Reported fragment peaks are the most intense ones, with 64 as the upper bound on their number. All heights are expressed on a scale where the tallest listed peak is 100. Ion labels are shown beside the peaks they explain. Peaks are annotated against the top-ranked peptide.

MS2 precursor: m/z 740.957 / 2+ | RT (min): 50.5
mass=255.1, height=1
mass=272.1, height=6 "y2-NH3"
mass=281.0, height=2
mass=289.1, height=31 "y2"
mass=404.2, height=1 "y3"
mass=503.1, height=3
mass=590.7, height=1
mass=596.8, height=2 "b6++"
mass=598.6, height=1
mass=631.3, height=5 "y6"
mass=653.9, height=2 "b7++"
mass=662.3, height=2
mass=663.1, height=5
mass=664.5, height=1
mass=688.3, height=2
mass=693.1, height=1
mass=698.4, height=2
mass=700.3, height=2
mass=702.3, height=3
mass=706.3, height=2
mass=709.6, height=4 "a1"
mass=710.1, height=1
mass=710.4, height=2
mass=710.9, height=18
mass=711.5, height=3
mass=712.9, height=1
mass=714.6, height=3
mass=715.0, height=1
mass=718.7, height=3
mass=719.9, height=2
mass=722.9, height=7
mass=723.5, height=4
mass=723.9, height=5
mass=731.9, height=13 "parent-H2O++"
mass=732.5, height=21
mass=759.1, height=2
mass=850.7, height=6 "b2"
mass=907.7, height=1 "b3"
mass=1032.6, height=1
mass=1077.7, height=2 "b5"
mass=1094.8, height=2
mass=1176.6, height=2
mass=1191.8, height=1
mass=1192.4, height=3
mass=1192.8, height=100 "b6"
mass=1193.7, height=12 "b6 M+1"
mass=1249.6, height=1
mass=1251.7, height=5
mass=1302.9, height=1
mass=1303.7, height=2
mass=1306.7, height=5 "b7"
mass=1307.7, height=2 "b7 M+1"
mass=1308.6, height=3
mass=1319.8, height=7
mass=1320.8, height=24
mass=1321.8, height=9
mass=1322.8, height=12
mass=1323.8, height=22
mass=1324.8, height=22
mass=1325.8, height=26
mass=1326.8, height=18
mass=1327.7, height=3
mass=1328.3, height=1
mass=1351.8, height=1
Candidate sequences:
1) [+304.2071]-K[+304.2071]LGGIDNR (0.95)
PTMs: a TMTpro tag on the N-terminus and a TMTpro tag on K1
Theoretical neutral mass: 1479.9019 Da
Intensity explained: 42%
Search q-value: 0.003
Source protein: Isocitrate dehydrogenase [NADP] (KY5_1371c, A0A291Q3V9)
Position in protein: 648-655
Taxon: Streptomyces formicae
Precursor neutral mass: 1479.899 Da
Order not shown by the fragments: K1-L2, G4-I5

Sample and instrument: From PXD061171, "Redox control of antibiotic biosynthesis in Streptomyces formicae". The sample analysed here came from Streptomyces formicae. Recorded for this sample: material: whole-cell biomass; medium: SFM agar; time: 5 days growth. Proteolytic enzyme: trypsin. Instrument: Orbitrap Eclipse (fragmentation by CID). Fragment tolerance: 0.5 m/z.